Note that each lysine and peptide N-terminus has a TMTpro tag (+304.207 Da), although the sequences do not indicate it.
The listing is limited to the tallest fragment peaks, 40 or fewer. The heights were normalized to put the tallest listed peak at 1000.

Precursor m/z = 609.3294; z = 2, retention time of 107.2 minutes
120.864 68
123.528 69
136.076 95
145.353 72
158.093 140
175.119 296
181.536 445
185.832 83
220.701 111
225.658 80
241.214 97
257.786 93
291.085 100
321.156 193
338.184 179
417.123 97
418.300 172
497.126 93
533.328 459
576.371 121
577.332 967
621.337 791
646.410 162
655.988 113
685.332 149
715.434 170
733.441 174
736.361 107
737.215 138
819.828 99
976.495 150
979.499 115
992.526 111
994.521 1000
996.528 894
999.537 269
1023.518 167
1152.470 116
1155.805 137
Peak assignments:
175.119  y1+
338.184  y2+
685.332  y5+
418.300  b1+
533.328  b2+
646.410  b3+
733.441  b4+
158.093  y1-NH3+
321.156  y2-NH3+
621.337  y5-CH4SO+
736.361  y6-CH4SO+
715.434  b4-H2O+
577.332  precursor-CH4SO++
136.076  imm. Y
ID: IDLSM(+15.99)YR
Probability correct: 99%
Monoisotopic mass: 1216.6446 Da | Precursor error: -0.3 ppm | Cleavages seen: 6 of 6 | From protein: Protein unc-13 homolog A (Unc13a, Q4KUS2) | Position in protein: 955-961 | Taxon: Mus musculus | Observed mass: 1216.644 Da

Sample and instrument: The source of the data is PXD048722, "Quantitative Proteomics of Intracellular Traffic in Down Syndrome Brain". The sample was sourced from Mus musculus. Recorded for this sample: strain: Ts65Dn x B6C3F1 offspring; material: cerebral cortex synaptic fraction; extract: Triton-insoluble synaptic fraction. The digest was prepared with trypsin. Instrument | Orbitrap Fusion.